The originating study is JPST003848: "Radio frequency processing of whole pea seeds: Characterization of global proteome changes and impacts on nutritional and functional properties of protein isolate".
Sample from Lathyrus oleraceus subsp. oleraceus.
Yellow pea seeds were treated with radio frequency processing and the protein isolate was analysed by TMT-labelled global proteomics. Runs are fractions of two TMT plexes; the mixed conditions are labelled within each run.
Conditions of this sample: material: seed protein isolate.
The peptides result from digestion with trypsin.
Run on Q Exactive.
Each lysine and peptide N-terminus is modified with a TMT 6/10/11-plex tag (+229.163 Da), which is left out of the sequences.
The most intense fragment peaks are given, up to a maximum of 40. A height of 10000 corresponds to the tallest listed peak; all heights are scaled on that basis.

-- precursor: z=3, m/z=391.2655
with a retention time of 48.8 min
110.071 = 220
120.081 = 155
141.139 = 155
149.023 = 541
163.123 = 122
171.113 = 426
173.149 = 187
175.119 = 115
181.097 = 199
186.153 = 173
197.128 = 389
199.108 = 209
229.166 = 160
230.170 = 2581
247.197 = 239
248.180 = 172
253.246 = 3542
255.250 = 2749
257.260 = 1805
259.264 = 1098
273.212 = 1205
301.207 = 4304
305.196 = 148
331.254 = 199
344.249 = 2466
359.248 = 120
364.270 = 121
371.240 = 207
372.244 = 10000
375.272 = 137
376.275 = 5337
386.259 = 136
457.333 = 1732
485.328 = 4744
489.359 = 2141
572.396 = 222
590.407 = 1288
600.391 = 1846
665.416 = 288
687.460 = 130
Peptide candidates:
#1 AAIPTIK, probability 99%
Modified residues: only the fixed ones; Molecular formula: C49[13C]8H100N10[15N]2O13; Explained intensity: 72%; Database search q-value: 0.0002; Measured neutral mass: 1170.775 Da
Assignments:
171.113: int(PT-CO)
181.097: int(PT-H2O)
199.108: int(PT)
230.170: intact tag
273.212: a1
301.207: b1
344.249: a2
359.248: y1-NH3
372.244: b2
376.275: y1
457.333: a3
485.328: b3
489.359: y2
572.396: y3-H2O
590.407: y3
665.416: b5-H2O
687.460: y4